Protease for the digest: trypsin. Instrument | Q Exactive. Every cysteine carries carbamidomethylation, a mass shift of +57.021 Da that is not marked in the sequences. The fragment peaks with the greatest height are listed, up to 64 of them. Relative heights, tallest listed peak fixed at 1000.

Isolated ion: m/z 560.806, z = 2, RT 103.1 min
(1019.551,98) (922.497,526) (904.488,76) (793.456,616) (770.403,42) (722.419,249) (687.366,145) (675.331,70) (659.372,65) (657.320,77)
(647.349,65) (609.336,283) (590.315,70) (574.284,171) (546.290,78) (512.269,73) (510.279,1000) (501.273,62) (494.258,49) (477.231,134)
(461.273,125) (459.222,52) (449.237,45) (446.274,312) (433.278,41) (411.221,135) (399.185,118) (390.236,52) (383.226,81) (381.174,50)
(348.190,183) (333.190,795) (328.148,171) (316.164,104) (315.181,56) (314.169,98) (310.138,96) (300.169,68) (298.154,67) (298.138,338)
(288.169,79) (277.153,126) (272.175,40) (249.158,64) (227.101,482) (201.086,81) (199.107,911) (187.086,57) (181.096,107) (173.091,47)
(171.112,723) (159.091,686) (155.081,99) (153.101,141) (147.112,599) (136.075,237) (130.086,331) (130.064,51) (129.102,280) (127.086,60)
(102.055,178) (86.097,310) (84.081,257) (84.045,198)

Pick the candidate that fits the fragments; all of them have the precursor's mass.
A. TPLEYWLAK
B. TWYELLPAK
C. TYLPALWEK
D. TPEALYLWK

The answer is TPEALYLWK, option D.

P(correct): 0.99
Ion assignments: 510.279 [y8++] | 199.107 [b2] | 333.190 [y2] | 171.112 [a2] | 159.091 [Imm-W] | 793.456 [y6] | 147.112 [y1] | 922.497 [y7] | 227.101 [PE internal] | 298.138 [PEA internal] | 130.086 [y1-NH3] | 446.274 [y3] | 86.097 [Imm-L/I] | 609.336 [y4] | 129.102 [y1-H2O] | 84.081 [Imm-K-NH3] | 722.419 [y5] | 136.075 [Imm-Y] | 84.045 [Imm-E-H2O] | 348.190 [ALY internal] | 102.055 [Imm-E] | 574.284 [PEALY internal] | 328.148 [b3] | 687.366 [PEALYL internal] | 411.221 [PEAL internal] | 477.231 [EALY internal] | 277.153 [LY internal] | 461.273 [ALYL internal] | 399.185 [b4] | 181.096 [b2-H2O] | 316.164 [y2-NH3] | 314.169 [EAL internal] | 1019.551 [y8] | 310.138 [b3-H2O] | 201.086 [EA internal] | 657.320 [b6-H2O] | 904.488 [y7-H2O] | 512.269 [b5] | 675.331 [b6] | 300.169 [LW internal] | 249.158 [LY-CO internal] | 501.273 [y8-H2O++] | 315.181 [y2-H2O] | 390.236 [LYL internal] | 381.174 [b4-H2O] | 494.258 [b5-H2O] | 173.091 [EA-CO internal] | 770.403 [b7-H2O] | 272.175 [LW-CO internal]